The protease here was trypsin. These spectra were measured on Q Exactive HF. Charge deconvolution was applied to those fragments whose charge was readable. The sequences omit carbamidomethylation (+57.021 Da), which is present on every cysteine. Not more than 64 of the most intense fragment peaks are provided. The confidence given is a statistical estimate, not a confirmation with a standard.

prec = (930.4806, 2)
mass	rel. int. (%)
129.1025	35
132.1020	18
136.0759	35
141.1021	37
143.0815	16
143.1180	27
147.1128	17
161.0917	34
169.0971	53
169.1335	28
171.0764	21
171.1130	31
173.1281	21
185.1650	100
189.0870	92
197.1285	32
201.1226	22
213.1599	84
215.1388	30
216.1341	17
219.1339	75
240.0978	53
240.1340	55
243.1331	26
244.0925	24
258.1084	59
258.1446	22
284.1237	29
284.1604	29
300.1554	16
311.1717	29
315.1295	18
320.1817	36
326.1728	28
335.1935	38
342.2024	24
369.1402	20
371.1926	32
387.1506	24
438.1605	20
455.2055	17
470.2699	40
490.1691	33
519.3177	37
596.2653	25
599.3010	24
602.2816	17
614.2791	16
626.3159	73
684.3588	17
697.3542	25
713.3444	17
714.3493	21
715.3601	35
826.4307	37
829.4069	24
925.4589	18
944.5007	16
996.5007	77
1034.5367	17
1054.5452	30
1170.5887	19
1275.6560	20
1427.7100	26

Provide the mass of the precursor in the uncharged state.
1858.947 Da, found by subtracting 1.00728 from the m/z and multiplying the difference by 2.

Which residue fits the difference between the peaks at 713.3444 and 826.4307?
That is a gap of 113.0863, so it matches leucine or isoleucine (L/I) (residue mass 113.0841).

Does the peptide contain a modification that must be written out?
No, none to report.

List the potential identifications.
VLEQENLSKEQEITSL
How sure: near certain
Next best: none

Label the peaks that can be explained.
132.10  y1
185.17  a2
201.12  y2-H2O
213.16  b2
219.13  y2
320.18  y3
342.20  b3
369.14  int EQE-H2O
371.19  int LEQ
387.15  int EQE
599.30  b5
713.34  b6
714.35  b12++
826.43  b7
1034.54  y9
1427.71  b12

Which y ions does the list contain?
y1, y2, y3 and y9.

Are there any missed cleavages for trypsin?
1, after K9.

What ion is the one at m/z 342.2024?
m/z 342.2024 is labelled b3, which refers to the first 3 residues (VLE), charge 1+.